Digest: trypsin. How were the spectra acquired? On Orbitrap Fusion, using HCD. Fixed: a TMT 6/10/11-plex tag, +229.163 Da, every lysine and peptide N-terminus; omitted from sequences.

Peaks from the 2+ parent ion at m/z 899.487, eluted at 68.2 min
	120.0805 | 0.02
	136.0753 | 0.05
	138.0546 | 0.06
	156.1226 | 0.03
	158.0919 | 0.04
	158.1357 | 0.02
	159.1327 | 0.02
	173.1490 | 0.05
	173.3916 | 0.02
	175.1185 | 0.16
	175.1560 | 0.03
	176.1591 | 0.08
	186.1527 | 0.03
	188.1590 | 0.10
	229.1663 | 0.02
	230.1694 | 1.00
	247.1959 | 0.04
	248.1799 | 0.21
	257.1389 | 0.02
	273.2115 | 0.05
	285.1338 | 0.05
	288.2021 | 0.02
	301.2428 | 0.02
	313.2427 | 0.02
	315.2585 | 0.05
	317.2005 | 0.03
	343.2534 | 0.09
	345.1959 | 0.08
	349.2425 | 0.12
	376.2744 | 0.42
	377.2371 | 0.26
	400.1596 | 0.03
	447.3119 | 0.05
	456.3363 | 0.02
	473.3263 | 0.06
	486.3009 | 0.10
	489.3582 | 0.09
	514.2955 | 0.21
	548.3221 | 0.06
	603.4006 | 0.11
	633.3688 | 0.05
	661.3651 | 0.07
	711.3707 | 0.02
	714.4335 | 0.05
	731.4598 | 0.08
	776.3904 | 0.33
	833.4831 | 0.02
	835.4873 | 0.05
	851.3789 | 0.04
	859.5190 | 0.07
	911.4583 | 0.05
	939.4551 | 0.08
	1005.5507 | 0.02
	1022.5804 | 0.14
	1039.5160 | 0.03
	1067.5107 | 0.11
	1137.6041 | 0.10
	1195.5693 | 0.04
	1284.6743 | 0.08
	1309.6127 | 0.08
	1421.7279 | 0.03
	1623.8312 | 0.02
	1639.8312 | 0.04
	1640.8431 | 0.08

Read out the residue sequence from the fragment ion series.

From precursor m/z 899.487 and charge 2+, the neutral mass comes to 1796.959 Da.

y series, C-terminal residue first, counted from water plus a proton (19.018):
y1 376.2744: +357.2566 = K(+229.16)
y2 489.3582: +113.0838 = L/I
y3 603.4006: +114.0424 = N
y4 731.4598: +128.0592 = Q
y5 859.5190: +128.0592 = Q
y6 1022.5804: +163.0614 = Y
y7 1137.6041: +115.0237 = D
y8 1284.6743: +147.0702 = F
y9 1421.7279: +137.0536 = H
What is left from the last y ion to MH+: 376.24 = F with the terminal +229.16

b fragments, read from the N-terminus, starting with one proton (1.007):
b1 377.2371: +376.2298 = F with the terminal +229.16
b2 514.2955: +137.0584 = H
b3 661.3651: +147.0696 = F
b4 776.3904: +115.0253 = D
b5 939.4551: +163.0647 = Y
b6 1067.5107: +128.0556 = Q
b7 1195.5693: +128.0586 = Q
b8 1309.6127: +114.0434 = N
From: last b ion; to: whole peptide (MH+ - H2O); difference: 470.34 = perhaps K(+229.16) + L/I (order unknown)

The peptide that matches is FHFDYQQNLK, with a calculated mass of 1796.962 Da. Telling L from I takes more than these masses.

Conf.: confident, 99%
Explained peaks: 376.27: y1+, 489.36: y2+, 603.40: y3+, 731.46: y4+, 859.52: y5+, 1022.58: y6+, 1137.60: y7+, 1284.67: y8+, 1421.73: y9+, 711.37: y9++, 377.24: b1+, 514.30: b2+, 661.37: b3+, 776.39: b4+, 939.46: b5+, 1067.51: b6+, 1195.57: b7+, 1309.61: b8+, 714.43: y4-NH3+, 1005.55: y6-NH3+, 349.24: a1+, 486.30: a2+, 633.37: a3+, 911.46: a5+, 1039.52: a6+, 257.14: int(HF-CO), 285.13: int(HF), 400.16: int(HFD), 120.08: imm. F, 136.08: imm. Y, 230.17: intact tag